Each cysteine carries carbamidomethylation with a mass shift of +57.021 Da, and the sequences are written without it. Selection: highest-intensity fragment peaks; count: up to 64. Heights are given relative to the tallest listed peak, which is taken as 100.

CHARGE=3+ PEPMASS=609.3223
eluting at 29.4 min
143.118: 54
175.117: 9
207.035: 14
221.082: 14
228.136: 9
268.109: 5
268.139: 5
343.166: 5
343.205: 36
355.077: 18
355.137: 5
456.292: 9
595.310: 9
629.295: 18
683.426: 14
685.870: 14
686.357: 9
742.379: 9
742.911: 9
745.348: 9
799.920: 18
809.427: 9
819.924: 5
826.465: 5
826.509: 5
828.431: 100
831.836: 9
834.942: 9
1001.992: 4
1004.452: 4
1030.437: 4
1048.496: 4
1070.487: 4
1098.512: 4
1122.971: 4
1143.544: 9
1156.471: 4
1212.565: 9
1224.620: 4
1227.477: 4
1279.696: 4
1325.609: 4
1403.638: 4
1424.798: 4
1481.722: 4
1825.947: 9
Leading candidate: INDIERWTDNLLPAR
ID confidence: high, 99%
Mods: none
Chemical formula: C80H128N24O25
Matched intensity: 31%
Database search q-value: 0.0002
Precursor neutral mass: 1824.945 Da
Order not fixed by the main ion series: I1-N2, E5-D9, P13-A14
Peak annotations: 175.117 = y1 +R, 343.205 = y3 +PA, 456.292 = y4 +L, 683.426 = y6 +NL, 685.870 = y11^2, 799.920 = y13^2 +DI, 228.136 = b2 +IN, 343.166 = b3 +D, 1143.544 = b9, 629.295 = b10^2 +N, 742.379 = b12^2 +LL, 1825.947 = precursor

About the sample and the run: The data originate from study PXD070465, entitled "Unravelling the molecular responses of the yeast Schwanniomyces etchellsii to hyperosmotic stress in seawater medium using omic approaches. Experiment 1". Sample details: organism: Schwanniomyces etchellsii; strain: CECT 11406; material: yeast cells. The digesting enzyme was trypsin. Run on TripleTOF 6600+.